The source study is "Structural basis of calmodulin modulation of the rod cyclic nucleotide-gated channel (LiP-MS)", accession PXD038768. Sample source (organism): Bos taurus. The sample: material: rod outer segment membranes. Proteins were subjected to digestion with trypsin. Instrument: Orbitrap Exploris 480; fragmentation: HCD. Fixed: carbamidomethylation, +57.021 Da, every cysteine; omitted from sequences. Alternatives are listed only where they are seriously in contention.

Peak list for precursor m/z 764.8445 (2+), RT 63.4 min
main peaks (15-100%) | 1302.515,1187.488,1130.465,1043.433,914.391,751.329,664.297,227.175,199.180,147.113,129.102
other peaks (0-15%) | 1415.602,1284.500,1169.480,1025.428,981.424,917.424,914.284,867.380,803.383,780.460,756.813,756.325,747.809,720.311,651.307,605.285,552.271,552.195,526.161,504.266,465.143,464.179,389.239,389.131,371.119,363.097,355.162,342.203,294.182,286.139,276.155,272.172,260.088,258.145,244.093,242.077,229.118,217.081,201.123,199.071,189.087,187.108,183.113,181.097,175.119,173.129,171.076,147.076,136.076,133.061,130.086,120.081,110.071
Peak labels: 147.11 [y1 +K]; 276.16 [y2 +E]; 389.24 [y3 +L]; 504.27 [y4 +D]; 664.30 [y5 +C]; 751.33 [y6 +S]; 914.39 [y7 +Y]; 1043.43 [y8 +E]; 1130.47 [y9 +S]; 1187.49 [y10 +G]; 1302.52 [y11 +D]; 1415.60 [y12 +L]; 227.18 [b2 +LL]; 342.20 [b3 +D]; 1025.43 [b9]; 129.10 [y1-18]; 130.09 [y1-17]; 258.15 [y2-18]; 1169.48 [y10-18]; 1284.50 [y11-18]; 199.18 [a2]; 756.33 [precursor-17(2+)]; 189.09 [internal SE-28]; 199.07 [internal SE-18]; 201.12 [internal LD-28]; 217.08 [internal SE]; 229.12 [internal LD]; 242.08 [internal DGS-18]; 260.09 [internal DGS]; 286.14 [internal LDG]; 363.10 [internal SCD]; 389.13 [internal DGSE]; 526.16 [internal YSCD]; 136.08 [imm Y]
Suggested sequence: LLDGSEYSCDLEK
ID confidence: near certain, 99%
PTMs: only the fixed ones
Formula: C64H101N15O26S
Error: -1.2 ppm
Explained intensity: 79%
Backbone bonds with an ion: 12 of 12
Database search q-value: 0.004
Protein's organism: Bos taurus
Neutral mass: 1527.674 Da
Residues whose order the peaks leave open: none